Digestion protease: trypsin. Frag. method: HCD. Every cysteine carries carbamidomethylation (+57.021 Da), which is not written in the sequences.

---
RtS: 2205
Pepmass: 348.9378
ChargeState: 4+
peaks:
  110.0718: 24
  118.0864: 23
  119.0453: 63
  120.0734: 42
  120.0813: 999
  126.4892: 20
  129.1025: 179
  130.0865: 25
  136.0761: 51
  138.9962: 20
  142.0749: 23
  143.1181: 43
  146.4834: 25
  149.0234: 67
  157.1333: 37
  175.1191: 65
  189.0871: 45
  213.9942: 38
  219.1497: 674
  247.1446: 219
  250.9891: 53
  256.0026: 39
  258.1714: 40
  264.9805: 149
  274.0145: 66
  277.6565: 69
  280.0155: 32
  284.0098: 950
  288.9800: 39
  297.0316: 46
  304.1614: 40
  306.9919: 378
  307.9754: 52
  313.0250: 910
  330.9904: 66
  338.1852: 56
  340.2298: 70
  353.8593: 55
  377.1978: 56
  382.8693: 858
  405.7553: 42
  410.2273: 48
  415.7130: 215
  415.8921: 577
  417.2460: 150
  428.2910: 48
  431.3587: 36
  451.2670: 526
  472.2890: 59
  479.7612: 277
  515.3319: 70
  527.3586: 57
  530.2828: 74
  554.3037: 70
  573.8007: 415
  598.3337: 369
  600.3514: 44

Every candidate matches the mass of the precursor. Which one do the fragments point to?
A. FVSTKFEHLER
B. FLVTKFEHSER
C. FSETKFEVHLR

A, i.e. FVSTKFEHLER. Count of matched b and y ions: 13 for A, 3 for B and 2 for C.

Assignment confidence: 99%
Assignments:
| m/z | ion |
|---|---|
| 175.1191 | y1 |
| 304.1614 | y2 |
| 417.2460 | y3 |
| 554.3037 | y4 |
| 277.6565 | y4^2 |
| 415.7130 | y6^2 |
| 479.7612 | y7^2 |
| 530.2828 | y8^2 |
| 353.8593 | y8^3 |
| 573.8007 | y9^2 |
| 382.8693 | y9^3 |
| 415.8921 | y10^3 |
| 247.1446 | b2 |
| 219.1497 | a2 |
| 189.0871 | int. ST |
| 110.0718 | Imm-H |
| 120.0813 | Imm-F |